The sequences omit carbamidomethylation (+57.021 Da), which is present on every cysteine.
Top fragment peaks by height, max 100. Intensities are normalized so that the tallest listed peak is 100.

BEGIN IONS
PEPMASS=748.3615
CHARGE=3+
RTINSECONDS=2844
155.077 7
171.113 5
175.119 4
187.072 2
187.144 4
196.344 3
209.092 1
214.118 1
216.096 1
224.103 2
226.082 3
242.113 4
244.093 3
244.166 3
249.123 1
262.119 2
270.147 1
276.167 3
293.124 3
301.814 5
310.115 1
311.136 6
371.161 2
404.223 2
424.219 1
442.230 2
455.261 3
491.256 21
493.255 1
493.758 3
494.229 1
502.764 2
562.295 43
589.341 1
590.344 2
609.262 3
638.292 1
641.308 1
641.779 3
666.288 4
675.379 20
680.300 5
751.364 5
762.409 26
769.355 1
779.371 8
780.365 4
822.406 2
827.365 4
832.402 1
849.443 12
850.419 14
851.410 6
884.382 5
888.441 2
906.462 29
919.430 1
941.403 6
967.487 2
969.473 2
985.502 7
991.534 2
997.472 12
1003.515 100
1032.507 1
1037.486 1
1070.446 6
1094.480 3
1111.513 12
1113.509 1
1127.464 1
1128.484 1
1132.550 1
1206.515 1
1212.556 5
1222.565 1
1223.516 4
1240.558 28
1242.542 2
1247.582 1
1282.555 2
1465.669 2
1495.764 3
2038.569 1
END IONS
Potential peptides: {"GLGEDGHLAFNEPGSSLASQTR": "98%"}
Modifications: none
Formula: C94H147N29O35
Calculated mass: 2242.0614 Da
Mass error: +0.5 ppm
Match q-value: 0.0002
Taxon: Sordaria macrospora
Precursor neutral mass: 2242.063 Da
Specificity: one end was not made by the enzyme
Assignments:
b2	171.113
y1	175.119
internal-GE	187.072
internal-SQ	216.096
internal-PGS-18	224.103
internal-NE-18	226.082
internal-PGS	242.113
internal-NE	244.093
internal-FN	262.119
y2	276.167
internal-DGH	310.115
y3	404.223
internal-PGSSL	442.230
y4	491.256
y10-18(2+)	493.255
y5	562.295
a7	638.292
b7	666.288
y6	675.379
y7	762.409
b8	779.371
b9-18	832.402
y8	849.443
y9	906.462
a10	969.473
y10-18	985.502
b10	997.472
y10	1003.515
b11-17	1094.480
b11	1111.513
y11	1132.550
a12	1212.556
b12	1240.558

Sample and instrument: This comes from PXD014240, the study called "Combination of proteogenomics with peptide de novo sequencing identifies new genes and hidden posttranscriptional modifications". The sample material stems from Sordaria macrospora. Conditions of this sample: strain: R19027 (wild type); genotype: wild type; genome: PRJNA391581; material: mycelium; time: 7 days; medium: BMM liquid medium; method: trypsin digestion, pH 8. Digest: trypsin.